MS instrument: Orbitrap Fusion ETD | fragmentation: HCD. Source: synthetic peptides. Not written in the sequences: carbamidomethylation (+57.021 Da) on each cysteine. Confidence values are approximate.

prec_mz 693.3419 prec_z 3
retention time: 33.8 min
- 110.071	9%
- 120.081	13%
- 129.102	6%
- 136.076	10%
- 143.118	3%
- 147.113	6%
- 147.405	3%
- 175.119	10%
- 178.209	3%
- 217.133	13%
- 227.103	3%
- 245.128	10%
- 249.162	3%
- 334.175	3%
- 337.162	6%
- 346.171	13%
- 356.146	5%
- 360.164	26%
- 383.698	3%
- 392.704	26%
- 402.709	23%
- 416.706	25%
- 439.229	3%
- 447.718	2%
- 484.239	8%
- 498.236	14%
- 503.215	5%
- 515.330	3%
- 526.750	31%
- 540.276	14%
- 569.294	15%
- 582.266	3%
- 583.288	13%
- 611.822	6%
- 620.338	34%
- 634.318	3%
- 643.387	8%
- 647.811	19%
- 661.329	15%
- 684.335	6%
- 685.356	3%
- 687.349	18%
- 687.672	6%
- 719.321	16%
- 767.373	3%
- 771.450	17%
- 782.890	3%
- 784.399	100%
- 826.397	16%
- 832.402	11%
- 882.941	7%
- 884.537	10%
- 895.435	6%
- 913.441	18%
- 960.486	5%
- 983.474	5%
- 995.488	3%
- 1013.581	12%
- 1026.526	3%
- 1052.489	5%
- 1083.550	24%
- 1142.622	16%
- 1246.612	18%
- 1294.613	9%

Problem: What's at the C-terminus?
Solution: Residue: arginine (R).

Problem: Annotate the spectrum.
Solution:
* 175.119 = y1
* 439.229 = y3
* 540.276 = y4
* 687.349 = y5
* 784.399 = y6
* 392.704 = y6²⁺
* 913.441 = y7
* 1026.526 = y8
* 1083.550 = y9
* 1246.612 = y10
* 582.266 = b6
* 719.321 = b7
* 360.164 = b7²⁺
* 832.402 = b8
* 416.706 = b8²⁺
* 498.236 = b9²⁺
* 1052.489 = b10
* 526.750 = b10²⁺
* 583.288 = b11²⁺
* 1294.613 = b12
* 647.811 = b12²⁺
* 767.373 = y6-NH3
* 383.698 = y6-H2O²⁺
* 895.435 = y7-H2O
* 687.672 = prec-NH3³⁺
* 217.133 = PF-CO internal
* 227.103 = EP internal
* 245.128 = PF internal
* 334.175 = LYG internal
* 337.162 = HQA internal
* 346.171 = PFT internal
* 110.071 = imm. H
* 120.081 = imm. F
* 136.076 = imm. Y

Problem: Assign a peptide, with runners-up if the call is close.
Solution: GTSHQAHLYGLEPFTTYR (very strong)

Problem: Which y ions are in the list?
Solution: y1, y3, y4, y5, y6, y7, y8, y9 and y10.

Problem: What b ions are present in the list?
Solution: b6, b7, b8, b9, b10, b11 and b12.